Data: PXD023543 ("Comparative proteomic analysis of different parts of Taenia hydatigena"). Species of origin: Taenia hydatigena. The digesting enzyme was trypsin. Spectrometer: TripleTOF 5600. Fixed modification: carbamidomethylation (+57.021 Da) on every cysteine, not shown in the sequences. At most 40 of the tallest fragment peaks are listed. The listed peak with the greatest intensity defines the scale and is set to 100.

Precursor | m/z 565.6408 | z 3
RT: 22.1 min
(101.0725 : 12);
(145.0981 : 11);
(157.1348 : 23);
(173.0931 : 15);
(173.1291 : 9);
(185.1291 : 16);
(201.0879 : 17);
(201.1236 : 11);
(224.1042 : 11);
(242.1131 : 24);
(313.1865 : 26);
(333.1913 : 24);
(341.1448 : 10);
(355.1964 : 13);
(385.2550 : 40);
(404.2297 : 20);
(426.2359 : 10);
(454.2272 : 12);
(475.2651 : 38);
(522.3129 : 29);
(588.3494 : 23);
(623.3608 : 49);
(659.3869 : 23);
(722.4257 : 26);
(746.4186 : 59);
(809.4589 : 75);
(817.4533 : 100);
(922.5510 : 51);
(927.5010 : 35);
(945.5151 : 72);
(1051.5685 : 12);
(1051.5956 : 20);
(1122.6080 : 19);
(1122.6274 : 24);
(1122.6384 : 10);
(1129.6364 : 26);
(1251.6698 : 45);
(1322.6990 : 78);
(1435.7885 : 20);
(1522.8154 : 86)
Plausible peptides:
1) ATSLAEAELSVTHPIR (0.99)
Precursor error: +0.4 ppm
Intensity explained: 53%
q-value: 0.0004
Residues whose order the peaks leave open: A1-T2, P14-R16
Labelled peaks: 145.0981 (a(2)+), 173.0931 (b(2)+), 173.1291 (internal SL-CO), 201.0879 (internal AE), 201.1236 (internal SL), 242.1131 (b(3)-H2O+), 355.1964 (b(4)-H2O+), 385.2550 (y(3)+), 426.2359 (b(5)-H2O+), 522.3129 (y(4)+), 623.3608 (y(5)+), 722.4257 (y(6)+), 809.4589 (y(7)+), 922.5510 (y(8)+), 1051.5956 (y(9)+), 1122.6274 (y(10)+), 1251.6698 (y(11)+), 1322.6990 (y(12)+), 1435.7885 (y(13)+), 1522.8154 (y(14)+)
Probably mixed in: ALQASAIAAWK (2+, m/z 565.32): 185.1291 (b(2)+), 313.1865 (b(3)+), 333.1913 (y(2)+), 404.2297 (y(3)+), 475.2651 (y(4)+), 588.3494 (y(5)+), 659.3869 (y(6)+), 746.4186 (y(7)+), 817.4533 (y(8)+), 945.5151 (y(9)+)